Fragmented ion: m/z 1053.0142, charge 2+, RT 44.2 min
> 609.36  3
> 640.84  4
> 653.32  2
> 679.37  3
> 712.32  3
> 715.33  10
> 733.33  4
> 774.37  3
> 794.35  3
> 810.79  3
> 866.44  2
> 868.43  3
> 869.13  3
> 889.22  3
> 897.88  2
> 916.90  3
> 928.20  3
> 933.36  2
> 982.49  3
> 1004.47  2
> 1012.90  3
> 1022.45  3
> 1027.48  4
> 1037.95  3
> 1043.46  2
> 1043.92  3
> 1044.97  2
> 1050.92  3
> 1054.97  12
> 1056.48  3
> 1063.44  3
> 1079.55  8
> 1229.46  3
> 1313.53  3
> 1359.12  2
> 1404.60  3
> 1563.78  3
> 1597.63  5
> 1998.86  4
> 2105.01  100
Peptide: SSGAAPAPASASAPAPVPGGEAER
Chance of being right: 90%
Modified residues: none
Calculated mass: 2104.0185 Da
Explained intensity: 12%
Taxon: Homo sapiens
Neutral mass: 2104.014 Da
Residues the ladder does not order: S1-A5, P6-A7, P8-A11, S12-A13, A15-V17, P18-R24
Peak labels:
715.33 → y7
866.44 → y19²⁺
868.43 → b11
982.49 → y10
1079.55 → y11
1563.78 → y17

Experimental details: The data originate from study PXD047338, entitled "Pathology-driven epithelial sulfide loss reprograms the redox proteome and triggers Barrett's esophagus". Source species: Homo sapiens. Sample details: material: esophageal biopsy. Enzyme used for proteolysis: trypsin. Tandem mass spectra were obtained on timsTOF Pro 2.